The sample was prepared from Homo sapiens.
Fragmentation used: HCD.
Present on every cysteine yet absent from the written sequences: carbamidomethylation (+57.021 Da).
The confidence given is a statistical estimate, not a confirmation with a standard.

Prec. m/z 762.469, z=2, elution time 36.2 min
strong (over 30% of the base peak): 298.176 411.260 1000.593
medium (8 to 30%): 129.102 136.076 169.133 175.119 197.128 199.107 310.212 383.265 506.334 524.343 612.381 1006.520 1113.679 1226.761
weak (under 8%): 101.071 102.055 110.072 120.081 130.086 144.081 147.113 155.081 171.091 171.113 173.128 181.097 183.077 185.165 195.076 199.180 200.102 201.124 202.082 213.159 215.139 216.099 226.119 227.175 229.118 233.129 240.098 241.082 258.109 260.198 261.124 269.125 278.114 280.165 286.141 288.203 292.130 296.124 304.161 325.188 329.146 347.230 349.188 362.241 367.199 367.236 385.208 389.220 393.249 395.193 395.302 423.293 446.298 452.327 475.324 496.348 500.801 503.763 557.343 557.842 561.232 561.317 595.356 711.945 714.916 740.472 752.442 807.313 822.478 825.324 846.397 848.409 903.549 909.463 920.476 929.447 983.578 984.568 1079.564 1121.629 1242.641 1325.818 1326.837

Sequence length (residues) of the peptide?
Length: 13 residues.

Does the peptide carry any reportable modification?
Nope.

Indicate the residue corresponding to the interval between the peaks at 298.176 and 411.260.
The gap is 113.084, which matches leucine or isoleucine (L/I), residue mass 113.084.

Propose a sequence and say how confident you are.
TPVLLPYKPQVIR, almost certain

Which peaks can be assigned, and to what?
175.12 y1; 288.20 y2; 612.38 y5; 740.47 y6; 903.55 y7; 1000.59 y8; 500.80 y8++; 1113.68 y9; 557.34 y9++; 1226.76 y10; 1325.82 y11; 711.95 y12++; 199.11 b2; 298.18 b3; 411.26 b4; 524.34 b5; 595.36 y5-NH3; 181.10 b2-H2O; 280.17 b3-H2O; 393.25 b4-H2O; 506.33 b5-H2O; 171.11 a2; 383.27 a4; 496.35 a5; 169.13 internal-PV-CO; 185.17 internal-VL-CO; 197.13 internal-PV; 199.18 internal-LL-CO; 213.16 internal-VL; 226.12 internal-PQ; 227.18 internal-LL; 233.13 internal-PY-CO; 261.12 internal-PY; 310.21 internal-PVL; 325.19 internal-PQV; 389.22 internal-PYK; 423.29 internal-PVLL; 101.07 Q immonium; 136.08 Y immonium; 557.84 y9++ isotope

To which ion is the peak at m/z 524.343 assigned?
m/z 524.343 is b5: the first 5 residues (TPVLL), charge 1+.

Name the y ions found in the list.
y1, y2, y5, y6, y7, y8, y9, y10, y11 and y12.

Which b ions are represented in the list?
b2, b3, b4 and b5.